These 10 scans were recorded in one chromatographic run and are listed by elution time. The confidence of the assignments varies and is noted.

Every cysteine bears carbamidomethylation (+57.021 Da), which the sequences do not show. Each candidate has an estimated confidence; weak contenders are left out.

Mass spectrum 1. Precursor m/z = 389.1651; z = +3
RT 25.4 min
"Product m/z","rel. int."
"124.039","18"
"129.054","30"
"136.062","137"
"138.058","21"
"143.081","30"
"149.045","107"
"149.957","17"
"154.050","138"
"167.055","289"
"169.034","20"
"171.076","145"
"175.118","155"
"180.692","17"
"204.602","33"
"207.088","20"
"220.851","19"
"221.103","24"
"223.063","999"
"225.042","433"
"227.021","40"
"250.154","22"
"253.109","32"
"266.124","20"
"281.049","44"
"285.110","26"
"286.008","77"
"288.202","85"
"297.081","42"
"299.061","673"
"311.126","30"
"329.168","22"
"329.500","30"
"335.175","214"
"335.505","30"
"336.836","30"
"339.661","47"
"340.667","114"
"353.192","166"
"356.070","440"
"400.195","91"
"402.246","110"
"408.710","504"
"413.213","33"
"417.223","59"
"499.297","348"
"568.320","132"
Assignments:
175.118 y1 +R
288.202 y2 +L
402.246 y3 +N
499.297 y4 +P
250.154 y4(2+)
568.320 y5-H3PO4
353.192 y6-H3PO4(2+)
417.223 y7-H3PO4(2+)
171.076 b2-CH4SO
285.110 b5-H3PO4(2+)
Peptide call: SM[Oxidation]QHS[Phospho]PNLR
Confidence in the match: 99%
Elemental formula: C43H73N16O18PS

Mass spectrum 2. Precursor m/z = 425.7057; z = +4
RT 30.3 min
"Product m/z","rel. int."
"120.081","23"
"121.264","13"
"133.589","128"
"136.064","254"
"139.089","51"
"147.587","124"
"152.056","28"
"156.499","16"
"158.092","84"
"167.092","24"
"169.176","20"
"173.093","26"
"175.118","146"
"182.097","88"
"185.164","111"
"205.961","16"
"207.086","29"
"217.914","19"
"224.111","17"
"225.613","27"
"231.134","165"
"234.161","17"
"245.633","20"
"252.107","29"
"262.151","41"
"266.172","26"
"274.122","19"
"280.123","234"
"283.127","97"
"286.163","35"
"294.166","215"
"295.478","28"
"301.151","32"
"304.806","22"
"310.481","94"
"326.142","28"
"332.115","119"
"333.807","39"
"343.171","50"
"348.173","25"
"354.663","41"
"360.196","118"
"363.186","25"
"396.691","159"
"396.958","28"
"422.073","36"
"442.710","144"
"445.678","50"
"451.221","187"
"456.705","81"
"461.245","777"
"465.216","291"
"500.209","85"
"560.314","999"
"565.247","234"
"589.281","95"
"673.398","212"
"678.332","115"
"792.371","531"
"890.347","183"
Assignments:
175.118 y1 +R
360.196 y3 +QG
461.245 y4 +T
560.314 y5 +V
673.398 y6 +L
294.166 b2 +RH
147.587 b2(2+)
332.115 b5(2+) +S[Phospho]SD
890.347 b7 +IN
445.678 b7(2+)
158.092 y1-NH3
343.171 y3-NH3
363.186 b3-H3PO4
182.097 b3-H3PO4(2+)
225.613 b4-H3PO4(2+)
565.247 b5-H3PO4
283.127 b5-H3PO4(2+)
678.332 b6-H3PO4
792.371 b7-H3PO4
396.691 b7-H3PO4(2+)
465.216 b8-H3PO4(2+)
266.172 a2
224.111 internal-NH-CO
252.107 internal-NH
Peptide call: RHS[Phospho]SDINHLVTQGR
Confidence in the match: 85%
Close rivals: RHSS[Phospho]DINHLVTQGR (10%)
Same sequence; the site is what is uncertain.
Elemental formula: C66H111N26O25P

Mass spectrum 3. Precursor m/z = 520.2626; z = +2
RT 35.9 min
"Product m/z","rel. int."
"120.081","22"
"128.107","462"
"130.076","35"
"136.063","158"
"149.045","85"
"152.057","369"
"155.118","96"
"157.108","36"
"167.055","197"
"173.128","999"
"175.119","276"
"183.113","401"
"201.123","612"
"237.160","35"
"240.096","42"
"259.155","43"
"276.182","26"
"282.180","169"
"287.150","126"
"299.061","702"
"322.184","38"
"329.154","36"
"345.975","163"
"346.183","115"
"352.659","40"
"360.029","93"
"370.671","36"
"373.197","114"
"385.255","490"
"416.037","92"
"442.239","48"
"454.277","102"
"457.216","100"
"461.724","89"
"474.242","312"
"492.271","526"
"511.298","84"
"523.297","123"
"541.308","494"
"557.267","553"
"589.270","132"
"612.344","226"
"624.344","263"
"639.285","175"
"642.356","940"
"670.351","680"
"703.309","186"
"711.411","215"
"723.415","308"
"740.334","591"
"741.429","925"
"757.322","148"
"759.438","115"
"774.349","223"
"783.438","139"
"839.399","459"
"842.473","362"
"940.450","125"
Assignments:
175.119 y1 +R
385.255 y3 +PI
639.285 y5 +SS[Phospho]
740.334 y6 +T
370.671 y6(2+)
839.399 y7 +V
940.450 y8 +T
201.123 b2 +VT
157.108 y1-H2O
454.277 y4-H3PO4
541.308 y5-H3PO4
642.356 y6-H3PO4
741.429 y7-H3PO4
842.473 y8-H3PO4
461.724 y8-H2O(2+)
183.113 b2-H2O
282.180 b3-H2O
173.128 a2
Peptide call: VTVTSS[Phospho]PIR
Confidence in the match: 95%
Elemental formula: C41H75N12O17P

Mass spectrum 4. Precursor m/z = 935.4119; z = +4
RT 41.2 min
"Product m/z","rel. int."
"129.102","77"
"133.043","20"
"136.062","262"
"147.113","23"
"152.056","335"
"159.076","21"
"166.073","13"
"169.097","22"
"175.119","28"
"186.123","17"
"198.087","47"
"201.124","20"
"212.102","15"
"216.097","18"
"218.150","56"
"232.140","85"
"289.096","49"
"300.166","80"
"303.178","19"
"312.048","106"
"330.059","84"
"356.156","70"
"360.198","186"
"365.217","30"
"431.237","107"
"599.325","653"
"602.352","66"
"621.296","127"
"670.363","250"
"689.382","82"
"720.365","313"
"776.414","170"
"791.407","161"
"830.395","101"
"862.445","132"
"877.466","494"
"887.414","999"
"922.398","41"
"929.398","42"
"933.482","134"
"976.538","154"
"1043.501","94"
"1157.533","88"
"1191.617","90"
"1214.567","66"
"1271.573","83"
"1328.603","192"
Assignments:
147.113 y1 +K
218.150 y2 +A
602.352 y6
689.382 y7 +S
776.414 y8 +S
877.466 y9 +T
976.538 y10 +V
1191.617 y12 +NT
186.123 b2 +GK
129.102 y1-H2O
201.124 y2-NH3
169.097 b2-NH3
133.043 imm C(cam)
Peptide call: GKSS[Phospho]PICSTTGDDKLCADSACQQNTVTSSGDLVAK
Confidence in the match: 50%
Close rivals: GKS[Phospho]SPICSTTGDDKLCADSACQQNTVTSSGDLVAK (15%); GKSSPICS[Phospho]TTGDDKLCADSACQQNTVTSSGDLVAK (10%); GKSSPICSTTGDDKLCADS[Phospho]ACQQNTVTSSGDLVAK (10%)
Same sequence; the site is what is uncertain.

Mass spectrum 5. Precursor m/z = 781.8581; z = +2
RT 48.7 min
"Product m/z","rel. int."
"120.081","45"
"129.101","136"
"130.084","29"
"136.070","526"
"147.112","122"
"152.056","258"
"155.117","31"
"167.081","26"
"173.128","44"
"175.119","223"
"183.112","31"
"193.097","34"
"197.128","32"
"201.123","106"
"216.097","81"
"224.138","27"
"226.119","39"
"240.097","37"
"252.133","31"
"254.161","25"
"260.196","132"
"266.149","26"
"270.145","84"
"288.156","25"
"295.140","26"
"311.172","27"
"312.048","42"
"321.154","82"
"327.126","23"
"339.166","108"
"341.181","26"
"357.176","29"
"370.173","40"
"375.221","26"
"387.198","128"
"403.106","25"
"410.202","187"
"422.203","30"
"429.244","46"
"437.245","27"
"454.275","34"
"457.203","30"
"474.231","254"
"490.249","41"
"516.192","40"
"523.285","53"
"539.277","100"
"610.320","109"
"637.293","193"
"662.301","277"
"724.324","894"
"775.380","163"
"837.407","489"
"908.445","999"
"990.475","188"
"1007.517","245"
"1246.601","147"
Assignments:
175.119 y1 +R
387.198 y3 +PD
474.231 y4 +S
637.293 y5 +Y
724.324 y6 +S
837.407 y7 +I
908.445 y8 +A
1007.517 y9 +V
201.123 b2 +LS
288.156 b3 +S
370.173 y3-NH3
457.203 y4-NH3
410.202 y7-H2O(2+)
183.112 b2-H2O
270.145 b3-H2O
357.176 b4-H3PO4
173.128 a2
Peptide call: LSSS[Phospho]TVAISYSPDR
Confidence in the match: 65%
Close rivals: LSSST[Phospho]VAISYSPDR (20%); LSS[Phospho]STVAISYSPDR (15%)
Same sequence; the site is what is uncertain.

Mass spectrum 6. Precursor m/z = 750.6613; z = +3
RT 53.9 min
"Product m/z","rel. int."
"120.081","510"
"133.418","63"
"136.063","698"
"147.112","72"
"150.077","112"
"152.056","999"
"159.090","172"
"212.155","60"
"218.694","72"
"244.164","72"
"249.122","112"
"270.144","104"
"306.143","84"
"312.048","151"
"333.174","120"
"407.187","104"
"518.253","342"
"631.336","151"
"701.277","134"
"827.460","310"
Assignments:
147.112 y1 +K
333.174 y3 +GE
518.253 y5 +GQ
631.336 y6 +L
827.460 y8 +PV
306.143 b3 +SAF
407.187 b4 +T
270.144 internal-TPA
120.081 imm F
Peptide call: SAFTPATATGSS[Phospho]PS[Phospho]PVLGQGEK
Confidence in the match: 45%
Close rivals: SAFTPATATGS[Phospho]SPS[Phospho]PVLGQGEK (10%); SAFTPATATGS[Phospho]S[Phospho]PSPVLGQGEK (10%); SAFTPAT[Phospho]ATGSSPS[Phospho]PVLGQGEK (5%)
Same sequence; the site is what is uncertain.

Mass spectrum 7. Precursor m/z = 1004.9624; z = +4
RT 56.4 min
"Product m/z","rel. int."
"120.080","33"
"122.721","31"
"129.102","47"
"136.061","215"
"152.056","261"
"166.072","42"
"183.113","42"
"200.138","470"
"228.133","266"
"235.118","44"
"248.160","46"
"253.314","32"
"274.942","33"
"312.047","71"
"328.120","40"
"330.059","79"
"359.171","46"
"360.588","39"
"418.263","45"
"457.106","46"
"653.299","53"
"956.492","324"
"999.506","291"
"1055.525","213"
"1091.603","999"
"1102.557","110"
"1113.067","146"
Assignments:
248.160 y2 +TK
418.263 y4 +GL
1091.603 y10
956.492 y18(2+)
228.133 b2 +NI
359.171 b3 +M
129.102 y1-H2O
1055.525 y20-NH3(2+)
200.138 a2
235.118 internal-PH
120.080 imm F
Peptide call: NIMTQQKDS[Phospho]FEMEEVQSTEGEAPHVPATYQLGLTK
Confidence in the match: 25%
Close rivals: NIMTQQKDSFEMEEVQS[Phospho]TEGEAPHVPATYQLGLTK (20%); NIMT[Phospho]QQKDSFEMEEVQSTEGEAPHVPATYQLGLTK (10%)
Same sequence; the site is what is uncertain.

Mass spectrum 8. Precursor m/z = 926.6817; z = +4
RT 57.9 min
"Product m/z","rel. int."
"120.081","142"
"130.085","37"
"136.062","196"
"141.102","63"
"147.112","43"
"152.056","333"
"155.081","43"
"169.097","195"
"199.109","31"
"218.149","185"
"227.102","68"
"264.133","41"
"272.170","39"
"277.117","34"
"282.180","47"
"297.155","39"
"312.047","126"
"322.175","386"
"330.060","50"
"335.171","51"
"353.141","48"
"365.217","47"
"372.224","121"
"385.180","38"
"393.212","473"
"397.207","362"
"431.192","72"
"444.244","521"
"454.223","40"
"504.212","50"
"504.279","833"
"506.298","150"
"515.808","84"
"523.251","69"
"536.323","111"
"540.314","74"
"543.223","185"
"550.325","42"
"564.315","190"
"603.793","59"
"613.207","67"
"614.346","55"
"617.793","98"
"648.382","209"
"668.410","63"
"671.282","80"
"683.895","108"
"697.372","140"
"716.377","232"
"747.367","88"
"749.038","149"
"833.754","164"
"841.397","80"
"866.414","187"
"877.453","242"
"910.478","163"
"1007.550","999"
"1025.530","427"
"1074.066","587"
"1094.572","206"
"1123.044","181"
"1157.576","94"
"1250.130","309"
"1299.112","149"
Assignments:
147.112 y1 +K
372.224 y3 +PQ
540.314 y5 +PA
668.410 y6 +K
515.808 y9(2+) +PHK
697.372 y12(2+) +PVS[Phospho]
1123.044 y20(2+)
749.038 y20(3+)
322.175 b3 +[Gln->pyro-Glu]-QLP
393.212 b4 +A
506.298 b5 +L
130.085 y1-NH3
550.325 y10-H3PO4(2+)
648.382 y12-H3PO4(2+)
683.895 y13-H3PO4(2+)
877.453 y16-H3PO4(2+)
1025.530 y19-H3PO4(2+)
1074.066 y20-H3PO4(2+)
1157.576 y21-H3PO4(2+)
1299.112 y24-H3PO4(2+)
747.367 b8-H2O
365.217 a4
282.180 internal-LPA
297.155 internal-PAQ
397.207 internal-PALD
523.251 internal-PPAQE
Peptide call: [Gln->pyro-Glu]-QLPALDGSLMGPES[Phospho]PPAQEEEAPVS[Phospho]PHKKPAPQK
Confidence in the match: 80%
Close rivals: [Gln->pyro-Glu]-QLPALDGS[Phospho]LMGPESPPAQEEEAPVS[Phospho]PHKKPAPQK (5%)
Same sequence; the site is what is uncertain.

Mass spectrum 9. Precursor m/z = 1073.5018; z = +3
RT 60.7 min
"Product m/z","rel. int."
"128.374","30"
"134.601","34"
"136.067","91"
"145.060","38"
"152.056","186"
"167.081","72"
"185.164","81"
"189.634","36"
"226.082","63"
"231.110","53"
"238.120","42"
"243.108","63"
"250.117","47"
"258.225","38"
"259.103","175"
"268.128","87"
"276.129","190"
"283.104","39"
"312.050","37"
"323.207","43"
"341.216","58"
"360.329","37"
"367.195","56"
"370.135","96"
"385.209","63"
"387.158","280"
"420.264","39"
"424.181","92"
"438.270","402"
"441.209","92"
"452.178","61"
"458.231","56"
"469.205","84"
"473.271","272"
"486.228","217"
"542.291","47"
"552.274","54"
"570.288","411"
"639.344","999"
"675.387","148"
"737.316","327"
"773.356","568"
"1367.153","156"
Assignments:
473.271 y4
737.316 y6 +PS[Phospho]
1367.153 y23(2+)
145.060 b2 +SG
259.103 b3 +N
387.158 b4 +Q
486.228 b5 +V
542.291 y5-H3PO4
639.344 y6-H3PO4
773.356 y13-H2O(2+)
370.135 b4-NH3
469.205 b5-NH3
231.110 a3
458.231 a5
243.108 internal-NQ
Peptide call: SGNQVSEYISNTFLDKQNDVEIPS[Phospho]PTQK
Confidence in the match: 90%
Elemental formula: C135H213N36O53P

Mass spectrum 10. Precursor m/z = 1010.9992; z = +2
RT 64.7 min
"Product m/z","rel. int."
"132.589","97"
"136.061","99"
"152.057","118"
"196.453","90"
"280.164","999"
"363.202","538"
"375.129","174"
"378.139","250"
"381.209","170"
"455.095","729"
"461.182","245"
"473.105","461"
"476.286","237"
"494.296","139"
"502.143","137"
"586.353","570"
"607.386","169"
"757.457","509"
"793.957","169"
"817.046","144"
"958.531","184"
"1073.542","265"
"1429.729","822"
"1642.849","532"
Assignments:
757.457 y7
958.531 y9 +NS
1429.729 y13
378.139 b3 +S[Phospho]PL
586.353 y5-NH3
280.164 b3-H3PO4
381.209 b4-H3PO4
461.182 b4-H2O
494.296 b5-H3PO4
607.386 b6-H3PO4
Peptide call: S[Phospho]PLTILQDDNSPGTLTLR
Confidence in the match: 90%
Elemental formula: C83H142N23O33P

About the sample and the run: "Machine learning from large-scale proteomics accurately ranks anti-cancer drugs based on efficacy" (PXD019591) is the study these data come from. Material from Homo sapiens was analysed. Sample conditions: material: cancer cell line. Peptides were generated by digestion with trypsin. Mass spectrometer: Q Exactive Plus.